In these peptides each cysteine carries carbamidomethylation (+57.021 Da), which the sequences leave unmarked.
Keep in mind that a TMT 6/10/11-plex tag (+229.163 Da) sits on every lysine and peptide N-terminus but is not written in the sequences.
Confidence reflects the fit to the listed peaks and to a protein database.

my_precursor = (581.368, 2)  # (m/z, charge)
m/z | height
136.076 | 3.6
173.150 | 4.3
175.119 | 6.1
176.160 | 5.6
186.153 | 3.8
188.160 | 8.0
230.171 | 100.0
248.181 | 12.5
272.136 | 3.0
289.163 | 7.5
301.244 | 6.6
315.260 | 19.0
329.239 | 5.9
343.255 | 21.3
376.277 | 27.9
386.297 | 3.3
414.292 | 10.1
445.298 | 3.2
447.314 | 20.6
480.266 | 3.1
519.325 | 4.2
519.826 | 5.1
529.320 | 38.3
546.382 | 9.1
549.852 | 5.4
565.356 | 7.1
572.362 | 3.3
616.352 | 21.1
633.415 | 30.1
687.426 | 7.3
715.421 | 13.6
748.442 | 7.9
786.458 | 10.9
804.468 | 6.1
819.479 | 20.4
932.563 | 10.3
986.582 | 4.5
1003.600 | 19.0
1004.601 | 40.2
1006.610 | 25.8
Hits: {"LADSVAK": "low, 50%", "IADSVAK": "low, 50%"}
Fragment assignments under the best match: cleaved tag at 230.171, b3 at 529.320, y4 at 633.415, y1 at 376.277, b1 at 343.255, b4 at 616.352, y2 at 447.314, y6 at 819.479, a1 at 315.260, b5 at 715.421, b6 at 786.458, b2 at 414.292, y3 at 546.382, y5 at 748.442, a5 at 687.426, parent-H2O 2+ at 572.362, a2 at 386.297

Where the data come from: The biological source of the sample is Mus musculus. The sample: material: spinal cord, Triton X-100 insoluble fraction; extract: 0.5% Triton X-100 insoluble fraction. Digestion protease: trypsin. What were the spectra measured on? Orbitrap Fusion Lumos.